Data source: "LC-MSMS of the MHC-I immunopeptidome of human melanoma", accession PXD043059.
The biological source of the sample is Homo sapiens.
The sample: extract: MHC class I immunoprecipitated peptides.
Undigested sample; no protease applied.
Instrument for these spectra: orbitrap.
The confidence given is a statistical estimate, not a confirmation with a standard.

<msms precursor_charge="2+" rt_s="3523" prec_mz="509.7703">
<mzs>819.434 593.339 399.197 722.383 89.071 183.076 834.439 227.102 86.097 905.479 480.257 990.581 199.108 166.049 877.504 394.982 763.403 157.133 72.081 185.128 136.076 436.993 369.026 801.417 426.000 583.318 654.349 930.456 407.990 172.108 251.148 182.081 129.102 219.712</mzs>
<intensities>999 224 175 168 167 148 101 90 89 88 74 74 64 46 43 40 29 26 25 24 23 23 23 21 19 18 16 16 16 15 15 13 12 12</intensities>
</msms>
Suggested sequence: AQPEISRAF, 99%
Formula: C45H71N13O14
Calculated monoisotopic mass: 1017.5243 Da
Mass error: +1.7 ppm
Explained intensity: 66%
Bond coverage: 4 of 8
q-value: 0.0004
Order taken from the database: A1-Q2, S6-F9
Labelled peaks:
| m/z | ion |
|---|---|
| 480.257 | y4 |
| 593.339 | y5 |
| 722.383 | y6 |
| 819.434 | y7 |
| 801.417 | y7-H2O |
| 930.456 | y8-NH3 |
| 183.076 | b2-NH3 |
| 172.108 | a2 |
| 199.108 | PE-CO internal |
| 227.102 | PE internal |
| 583.318 | PEISR internal |
| 86.097 | imm L/I |